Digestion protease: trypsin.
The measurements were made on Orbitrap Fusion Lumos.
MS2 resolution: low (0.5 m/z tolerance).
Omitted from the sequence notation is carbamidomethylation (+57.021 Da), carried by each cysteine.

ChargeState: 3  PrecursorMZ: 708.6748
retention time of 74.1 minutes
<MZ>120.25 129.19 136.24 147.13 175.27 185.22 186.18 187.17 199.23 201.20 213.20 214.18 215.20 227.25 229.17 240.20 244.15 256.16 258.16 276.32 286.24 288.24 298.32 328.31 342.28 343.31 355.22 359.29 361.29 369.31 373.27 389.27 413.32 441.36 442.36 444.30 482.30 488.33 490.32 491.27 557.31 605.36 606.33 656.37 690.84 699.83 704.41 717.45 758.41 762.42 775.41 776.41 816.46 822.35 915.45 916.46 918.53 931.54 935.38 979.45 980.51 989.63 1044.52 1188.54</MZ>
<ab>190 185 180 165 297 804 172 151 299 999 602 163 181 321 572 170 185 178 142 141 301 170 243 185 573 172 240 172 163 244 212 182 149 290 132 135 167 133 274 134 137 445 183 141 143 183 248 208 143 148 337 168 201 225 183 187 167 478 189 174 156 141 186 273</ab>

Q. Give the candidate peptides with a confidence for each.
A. IVEVLGDNM(+15.99)GTGM(+15.99)AVDMALR (confidence 0.99)

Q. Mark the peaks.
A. 175.27 -> y1 +R; 288.24 -> y2 +L; 359.29 -> y3 +A; 490.32 -> y4 +M; 605.36 -> y5 +D; 704.41 -> y6 +V; 775.41 -> y7 +A; 979.45 -> y9 +GM(+15.99); 699.83 -> y13(2+); 213.20 -> b2 +IV; 342.28 -> b3 +E; 441.36 -> b4 +V; 1044.52 -> b10; 758.41 -> y7-NH3; 185.22 -> a2; 413.32 -> a4; 606.33 -> y5 isotope; 776.41 -> y7 isotope

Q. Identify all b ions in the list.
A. b2, b3, b4 and b10.

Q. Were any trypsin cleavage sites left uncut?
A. No.

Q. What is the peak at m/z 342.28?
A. m/z 342.28 is b3: the first 3 residues (IVE), charge 1+.